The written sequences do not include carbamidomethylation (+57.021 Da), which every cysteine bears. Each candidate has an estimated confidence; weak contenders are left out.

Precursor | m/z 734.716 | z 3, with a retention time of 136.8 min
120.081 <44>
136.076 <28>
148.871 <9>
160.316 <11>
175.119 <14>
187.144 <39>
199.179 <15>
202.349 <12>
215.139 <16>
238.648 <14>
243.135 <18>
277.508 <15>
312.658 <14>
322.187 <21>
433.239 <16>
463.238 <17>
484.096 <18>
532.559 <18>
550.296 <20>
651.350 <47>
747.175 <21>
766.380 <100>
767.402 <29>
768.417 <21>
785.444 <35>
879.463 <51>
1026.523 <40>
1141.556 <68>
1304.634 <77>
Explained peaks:
175.119 → y1 +R
322.187 → y2 +F
550.296 → y4 +VE
651.350 → y5 +T
766.380 → y6 +D
879.463 → y7 +L
1026.523 → y8 +F
1141.556 → y9 +D
1304.634 → y10 +Y
215.139 → b2 +TI
785.444 → b7
768.417 → b7-NH3
187.144 → a2
243.135 → internal-LE
120.081 → immonium F
136.076 → immonium Y
Interpretation: TILENTLIYDFLDTVEFR
Assignment confidence: 99%
Modified residues: none; Chemical formula: C102H156N22O32; Calculated monoisotopic mass: 2201.1256 Da; Intensity explained: 75%; Observed mass: 2201.126 Da; Stretches of unproven order: T1-I2, L3-L7, V15-E16

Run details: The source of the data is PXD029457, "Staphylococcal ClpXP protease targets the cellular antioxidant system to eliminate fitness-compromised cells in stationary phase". Derived from Staphylococcus aureus. The sample was digested using trypsin. Acquisition was done on Orbitrap Fusion Lumos.